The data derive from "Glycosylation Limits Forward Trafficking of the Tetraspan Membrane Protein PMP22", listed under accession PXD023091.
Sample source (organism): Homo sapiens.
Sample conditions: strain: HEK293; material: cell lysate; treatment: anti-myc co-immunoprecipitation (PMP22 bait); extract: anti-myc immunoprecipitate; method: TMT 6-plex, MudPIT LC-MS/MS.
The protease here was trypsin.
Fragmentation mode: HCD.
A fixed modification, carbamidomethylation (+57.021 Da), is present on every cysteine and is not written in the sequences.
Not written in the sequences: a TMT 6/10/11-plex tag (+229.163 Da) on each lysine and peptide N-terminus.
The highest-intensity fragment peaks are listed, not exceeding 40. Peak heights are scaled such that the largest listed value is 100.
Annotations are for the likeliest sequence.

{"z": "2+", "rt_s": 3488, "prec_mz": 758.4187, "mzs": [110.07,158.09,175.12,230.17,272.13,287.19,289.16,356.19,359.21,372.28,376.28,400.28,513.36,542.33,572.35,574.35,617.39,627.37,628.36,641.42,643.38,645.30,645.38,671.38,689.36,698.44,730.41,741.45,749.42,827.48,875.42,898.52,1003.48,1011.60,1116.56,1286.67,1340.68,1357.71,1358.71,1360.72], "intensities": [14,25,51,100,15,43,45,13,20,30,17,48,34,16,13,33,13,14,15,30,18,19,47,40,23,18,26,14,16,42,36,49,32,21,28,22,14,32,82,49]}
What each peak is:
175.12: y1 +R
289.16: y3 +GG
689.36: y7
875.42: y9 +GE
1003.48: y10 +Q
1116.56: y11 +L
287.19: b1 +G
400.28: b2 +L
513.36: b3 +L
641.42: b4 +Q
698.44: b5 +G
827.48: b6 +E
898.52: b7 +A
1011.60: b8 +L
158.09: y1-NH3
272.13: y3-NH3
372.28: a2
749.42: parent-H2O²⁺
230.17: intact tag
Proposed peptide: GLLQGEALSEGGR - 0.99
Calculated mass: 1514.8256 Da | Precursor error: -1.8 ppm | Share of listed intensity explained: 56% | Bond coverage: 10 of 12 | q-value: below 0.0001 | Protein: Caskin-2 (CASKIN2, Q8WXE0) | Location: 625-637 | Measured neutral mass: 1514.823 Da | Order taken from the database: S9-E10